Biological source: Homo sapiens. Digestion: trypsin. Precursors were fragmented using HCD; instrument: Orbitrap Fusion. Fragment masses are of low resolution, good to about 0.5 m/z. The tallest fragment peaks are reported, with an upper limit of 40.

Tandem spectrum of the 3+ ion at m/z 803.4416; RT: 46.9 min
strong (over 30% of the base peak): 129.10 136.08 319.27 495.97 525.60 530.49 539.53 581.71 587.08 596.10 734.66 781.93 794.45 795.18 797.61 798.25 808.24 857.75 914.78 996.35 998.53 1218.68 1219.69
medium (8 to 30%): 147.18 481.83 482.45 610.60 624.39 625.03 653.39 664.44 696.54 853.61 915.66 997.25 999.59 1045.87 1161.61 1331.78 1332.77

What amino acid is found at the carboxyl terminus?
That is lysine (K).

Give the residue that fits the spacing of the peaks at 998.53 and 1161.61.
Gap 163.08: tyrosine (Y), residue mass 163.06.

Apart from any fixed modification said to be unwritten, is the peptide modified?
Modifications to report: none.

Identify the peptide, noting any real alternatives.
LIRDKVAGHSLGYGFVNYVTAK
ID confidence: confident, 99%
Could also be: -

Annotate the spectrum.
y1 at 147.18, y3 at 319.27, y7 at 794.45, y9 at 998.53, y10 at 1161.61, y11 at 1218.68, y12 at 1331.78, b8 at 853.61, b9^2 at 495.97, b10^2 at 539.53, b11^2 at 596.10, b12^2 at 624.39, b14^2 at 734.66, b15^2 at 808.24, b16^2 at 857.75, b17^2 at 914.78, b18^2 at 996.35, b18^3 at 664.44, b19^2 at 1045.87, y1-H2O at 129.10, b11-H2O^2 at 587.08, precursor-H2O^3 at 797.61, immonium Y at 136.08, y9 isotope at 999.59, y11 isotope at 1219.69